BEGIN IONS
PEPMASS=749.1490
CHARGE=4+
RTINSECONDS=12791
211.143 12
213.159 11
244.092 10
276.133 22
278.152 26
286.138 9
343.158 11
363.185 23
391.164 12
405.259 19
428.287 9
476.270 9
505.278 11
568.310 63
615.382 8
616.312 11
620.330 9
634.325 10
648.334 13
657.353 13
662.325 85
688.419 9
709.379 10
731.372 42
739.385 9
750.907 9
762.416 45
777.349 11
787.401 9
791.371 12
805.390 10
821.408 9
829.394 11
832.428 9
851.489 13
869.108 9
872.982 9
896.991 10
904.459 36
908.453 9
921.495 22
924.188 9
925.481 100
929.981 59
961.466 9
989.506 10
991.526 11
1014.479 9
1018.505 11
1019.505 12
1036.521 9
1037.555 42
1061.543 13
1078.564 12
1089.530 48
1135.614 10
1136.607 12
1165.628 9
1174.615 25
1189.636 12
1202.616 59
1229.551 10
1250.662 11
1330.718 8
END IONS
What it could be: {"TMSSRDLLNALKSVINDPIYKENIMK": 0.99}
PTMs: none
Elemental formula: C130H221N35O41S2
Matched intensity: 56%
Precursor neutral mass: 2992.567 Da
Annotation:
211.143 int. PI
213.159 int. VI
244.092 int. EN
278.152 y2
343.158 int. IND
428.287 int. LKSV
505.278 y4
568.310 y9²⁺
616.312 y5-H2O
620.330 b17³⁺
634.325 y5
657.353 b12-NH3²⁺
709.379 b13²⁺
739.385 y12²⁺
762.416 y6
791.371 b7
832.428 y14²⁺
904.459 b8
908.453 y7-NH3
925.481 y7
929.981 b17²⁺
1018.505 b9
1019.505 b9 iso1
1061.543 a10
1089.530 b10
1135.614 y9
1174.615 a11
1202.616 b11
1250.662 y10
1330.718 b12

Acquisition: The origin of the sample is Homo sapiens. Recorded for this sample: material: colon mucosa biopsy (sigmoid); clinical group: ulcerative colitis (non-inflamed tissue); method: nanoLC C18, Q Exactive Plus, positive DDA, label-free. The peptides come from proteins digested with trypsin. Fragmentation method: HCD.